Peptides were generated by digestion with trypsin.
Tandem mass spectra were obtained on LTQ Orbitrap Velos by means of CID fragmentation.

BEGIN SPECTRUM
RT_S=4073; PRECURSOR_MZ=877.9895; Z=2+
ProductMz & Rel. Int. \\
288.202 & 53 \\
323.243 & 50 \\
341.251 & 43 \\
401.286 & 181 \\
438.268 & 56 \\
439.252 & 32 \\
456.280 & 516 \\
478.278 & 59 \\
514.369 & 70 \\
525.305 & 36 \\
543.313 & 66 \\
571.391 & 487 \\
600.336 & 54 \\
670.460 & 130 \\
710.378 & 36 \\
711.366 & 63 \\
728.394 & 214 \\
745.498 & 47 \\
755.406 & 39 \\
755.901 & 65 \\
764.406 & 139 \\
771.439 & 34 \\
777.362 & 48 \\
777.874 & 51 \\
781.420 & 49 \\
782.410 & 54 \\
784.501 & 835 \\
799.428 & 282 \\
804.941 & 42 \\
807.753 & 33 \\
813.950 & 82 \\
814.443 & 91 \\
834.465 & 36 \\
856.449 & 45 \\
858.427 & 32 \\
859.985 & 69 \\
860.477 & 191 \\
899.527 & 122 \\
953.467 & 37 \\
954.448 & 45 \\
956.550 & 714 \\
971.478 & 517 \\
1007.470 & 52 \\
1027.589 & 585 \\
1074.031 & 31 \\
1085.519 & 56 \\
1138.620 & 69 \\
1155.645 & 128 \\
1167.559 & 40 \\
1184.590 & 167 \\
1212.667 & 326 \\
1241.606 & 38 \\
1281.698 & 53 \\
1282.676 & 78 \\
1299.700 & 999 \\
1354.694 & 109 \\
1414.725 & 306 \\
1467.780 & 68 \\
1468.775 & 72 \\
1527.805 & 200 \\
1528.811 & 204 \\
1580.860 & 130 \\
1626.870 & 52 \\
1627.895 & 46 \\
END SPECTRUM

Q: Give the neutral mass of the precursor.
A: It comes to 1753.964 Da, via (m/z − 1.00728) × 2.

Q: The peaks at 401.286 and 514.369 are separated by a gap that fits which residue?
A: Observed 113.083, residue mass 113.084, matched to leucine or isoleucine (L/I).

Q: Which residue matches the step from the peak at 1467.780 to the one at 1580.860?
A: Observed 113.080, residue mass 113.084, matched to leucine or isoleucine (L/I).

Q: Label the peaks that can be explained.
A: 288.202 -> y2 +LR; 401.286 -> y3 +L; 514.369 -> y4 +L; 571.391 -> y5 +G; 670.460 -> y6 +V; 784.501 -> y7 +N; 899.527 -> y8 +D; 956.550 -> y9 +G; 1027.589 -> y10 +A; 1155.645 -> y11 +Q; 1212.667 -> y12 +G; 1299.700 -> y13 +S; 1414.725 -> y14 +D; 1527.805 -> y15 +L; 764.406 -> y15++; 1626.870 -> y16 +V; 813.950 -> y16++; 341.251 -> b3 +KVL; 456.280 -> b4 +D; 543.313 -> b5 +S; 600.336 -> b6 +G; 728.394 -> b7 +Q; 799.428 -> b8 +A; 856.449 -> b9 +G; 971.478 -> b10 +D; 1085.519 -> b11 +N; 1184.590 -> b12 +V; 1241.606 -> b13 +G; 1354.694 -> b14 +L; 1467.780 -> b15 +L; 1580.860 -> b16 +L; 1138.620 -> y11-NH3; 1281.698 -> y13-H2O; 1282.676 -> y13-NH3; 755.406 -> y15-H2O++; 755.901 -> y15-NH3++; 804.941 -> y16-H2O++; 323.243 -> b3-H2O; 438.268 -> b4-H2O; 439.252 -> b4-NH3; 525.305 -> b5-H2O; 710.378 -> b7-H2O; 711.366 -> b7-NH3; 781.420 -> b8-H2O; 782.410 -> b8-NH3; 953.467 -> b10-H2O; 954.448 -> b10-NH3; 1167.559 -> b12-NH3; 771.439 -> a8; 1468.775 -> b15 M+1; 1528.811 -> y15 M+1

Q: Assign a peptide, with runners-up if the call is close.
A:
#1 KVLDSGQAGDNVGLLLR (near certain, 99%)

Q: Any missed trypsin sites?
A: 1 found, after K1.

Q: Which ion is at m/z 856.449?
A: The ion observed at m/z 856.449 is b9. It represents the first 9 residues (KVLDSGQAG), charge 1+.

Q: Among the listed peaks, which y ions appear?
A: y2, y3, y4, y5, y6, y7, y8, y9, y10, y11, y12, y13, y14, y15 and y16.